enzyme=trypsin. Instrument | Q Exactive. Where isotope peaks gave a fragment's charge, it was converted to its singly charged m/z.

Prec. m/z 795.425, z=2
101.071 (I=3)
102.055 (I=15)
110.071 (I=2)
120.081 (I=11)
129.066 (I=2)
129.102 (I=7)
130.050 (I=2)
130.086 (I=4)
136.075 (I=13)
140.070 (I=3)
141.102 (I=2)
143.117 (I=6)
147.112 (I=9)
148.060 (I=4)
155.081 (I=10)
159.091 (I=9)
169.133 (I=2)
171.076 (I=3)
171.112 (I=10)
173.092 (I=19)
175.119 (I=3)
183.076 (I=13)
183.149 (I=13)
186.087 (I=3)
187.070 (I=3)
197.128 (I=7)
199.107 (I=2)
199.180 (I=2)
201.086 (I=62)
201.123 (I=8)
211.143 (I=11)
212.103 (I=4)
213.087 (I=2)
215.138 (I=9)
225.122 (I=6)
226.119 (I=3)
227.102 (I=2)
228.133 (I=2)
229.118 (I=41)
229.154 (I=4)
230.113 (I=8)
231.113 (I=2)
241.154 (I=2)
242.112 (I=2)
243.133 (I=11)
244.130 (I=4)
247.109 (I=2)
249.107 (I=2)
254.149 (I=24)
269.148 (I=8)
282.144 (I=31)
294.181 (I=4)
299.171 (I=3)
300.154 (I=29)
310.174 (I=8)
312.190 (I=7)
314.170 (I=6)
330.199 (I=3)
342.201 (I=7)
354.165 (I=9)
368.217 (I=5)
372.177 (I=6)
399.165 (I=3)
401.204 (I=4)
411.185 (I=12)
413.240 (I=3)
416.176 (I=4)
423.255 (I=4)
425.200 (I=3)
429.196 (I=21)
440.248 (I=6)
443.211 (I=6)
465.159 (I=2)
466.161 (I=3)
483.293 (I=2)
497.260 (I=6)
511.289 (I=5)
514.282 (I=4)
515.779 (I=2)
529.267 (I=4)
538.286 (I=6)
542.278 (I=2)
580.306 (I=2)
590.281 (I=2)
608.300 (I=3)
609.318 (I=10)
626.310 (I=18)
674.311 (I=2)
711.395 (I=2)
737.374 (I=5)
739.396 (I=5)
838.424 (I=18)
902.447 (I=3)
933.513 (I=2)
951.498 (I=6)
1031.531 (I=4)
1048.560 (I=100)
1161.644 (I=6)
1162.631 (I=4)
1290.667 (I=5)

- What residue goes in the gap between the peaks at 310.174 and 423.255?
  That is a gap of 113.081, so it matches leucine or isoleucine (L/I) (residue mass 113.084).

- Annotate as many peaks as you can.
  147.112 (y1 +K) | 310.174 (y2 +Y) | 423.255 (y3 +L) | 538.286 (y4 +D) | 609.318 (y5 +A) | 737.374 (y6 +Q) | 838.424 (y7 +T) | 951.498 (y8 +L) | 1048.560 (y9 +P) | 1161.644 (y10 +L) | 201.086 (b2 +EA) | 300.154 (b3 +V) | 429.196 (b4 +E) | 542.278 (b5 +L) | 129.102 (y1-H2O) | 130.086 (y1-NH3) | 1031.531 (y9-NH3) | 515.779 (y9-H2O++) | 183.076 (b2-H2O) | 282.144 (b3-H2O) | 411.185 (b4-H2O) | 102.055 (a1) | 173.092 (a2) | 514.282 (a5) | 143.117 (AV-CO internal) | 171.112 (AV internal) | 183.149 (LP-CO internal) | 187.070 (AD internal) | 197.128 (LT-H2O internal) | 201.123 (VE-CO internal) | 211.143 (LP internal) | 212.103 (TQ-H2O internal) | 215.138 (LT internal) | 225.122 (EL-H2O internal) | 229.118 (VE internal) | 230.113 (TQ internal) | 243.133 (EL internal) | 294.181 (PLT-H2O internal) | 312.190 (PLT internal) | 342.201 (VEL internal) | 413.240 (AVEL internal) | 416.176 (TQAD internal) | 440.248 (PLTQ internal) | 626.310 (PLTQAD internal) | 101.071 (immonium Q) | 136.075 (immonium Y)

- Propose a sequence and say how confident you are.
  EAVELPLTQADLYK, probability 0.99

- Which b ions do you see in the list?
  b2, b3, b4 and b5.

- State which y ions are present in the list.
  y1, y2, y3, y4, y5, y6, y7, y8, y9 and y10.

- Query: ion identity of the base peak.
  m/z 1048.560 is labelled y9, which refers to the last 9 residues (PLTQADLYK), charge 1+.

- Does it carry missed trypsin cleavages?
  None.